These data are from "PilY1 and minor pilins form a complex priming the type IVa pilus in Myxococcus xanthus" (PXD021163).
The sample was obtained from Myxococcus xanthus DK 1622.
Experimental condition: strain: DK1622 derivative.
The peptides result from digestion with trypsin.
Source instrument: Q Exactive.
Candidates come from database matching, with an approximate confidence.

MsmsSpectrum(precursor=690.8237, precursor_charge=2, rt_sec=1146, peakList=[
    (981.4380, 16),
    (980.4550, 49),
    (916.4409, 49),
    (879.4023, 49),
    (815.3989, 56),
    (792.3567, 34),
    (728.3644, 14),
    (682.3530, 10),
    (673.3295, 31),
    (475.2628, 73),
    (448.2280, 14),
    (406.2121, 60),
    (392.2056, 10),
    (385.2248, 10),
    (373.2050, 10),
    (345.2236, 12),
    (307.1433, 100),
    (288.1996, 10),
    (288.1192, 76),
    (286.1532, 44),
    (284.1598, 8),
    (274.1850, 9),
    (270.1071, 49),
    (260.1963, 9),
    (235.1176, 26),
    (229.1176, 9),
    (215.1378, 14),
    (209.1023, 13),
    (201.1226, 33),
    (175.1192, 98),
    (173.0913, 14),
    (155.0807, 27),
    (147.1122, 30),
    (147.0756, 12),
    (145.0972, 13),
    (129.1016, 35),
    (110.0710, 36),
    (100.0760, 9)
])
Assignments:
y1	175.1192
b3	288.1192
y8-CH4SO	815.3989
y9-CH4SO	916.4409
y9	980.4550
y8	879.4023
b3-H2O	270.1071
y7	792.3567
b2-H2O	155.0807
b2	173.0913
y7-CH4SO	728.3644
a2	145.0972
y3	345.2236
y2	274.1850
Match: ATDLTSGNM(+15.99)EAVR (confident, 99%)
Molecular formula: C54H93N17O23S | Error: -1.6 ppm | Backbone bonds with an ion: 8 of 12 | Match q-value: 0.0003 | Species: Myxococcus xanthus | Stretches of unproven order: A1-T2, G7-E10